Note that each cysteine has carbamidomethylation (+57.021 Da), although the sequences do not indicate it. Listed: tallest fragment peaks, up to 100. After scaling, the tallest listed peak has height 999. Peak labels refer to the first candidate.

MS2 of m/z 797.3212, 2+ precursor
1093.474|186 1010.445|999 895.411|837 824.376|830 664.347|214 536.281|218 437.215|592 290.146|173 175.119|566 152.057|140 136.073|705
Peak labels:
175.119  y1
290.146  y2
437.215  y3
536.281  y4
664.347  y5
824.376  y6
895.411  y7
1010.445  y8
1093.474  y9-CH4SO
136.073  Y immonium
Top candidate: YGSEM(ox)DACQVFDR, confident, 99%
Modified residues: oxidation on M5 | Monoisotopic mass: 1592.6235 Da | Matched intensity: 97% | Backbone bonds with an ion: 8 of 12 | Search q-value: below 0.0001

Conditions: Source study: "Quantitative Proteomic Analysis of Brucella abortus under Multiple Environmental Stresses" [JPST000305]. The sample material stems from Brucella abortus. Brucella abortus was exposed for 3 h to seven single stresses (serum, nutrient starvation, acid/heat/salt/osmotic, peroxide/nitric oxide, oxygen deficiency, iron limitation, polymyxin B) and a combined multi-stress, then compared with a control grown in tryptic soy broth. Label-free proteomics quantified the proteome changes, with two biological and two technical replicates per condition. Conditions of this sample: strain: 104-M; material: cells. Protease used: trypsin. Acquired on Q Exactive.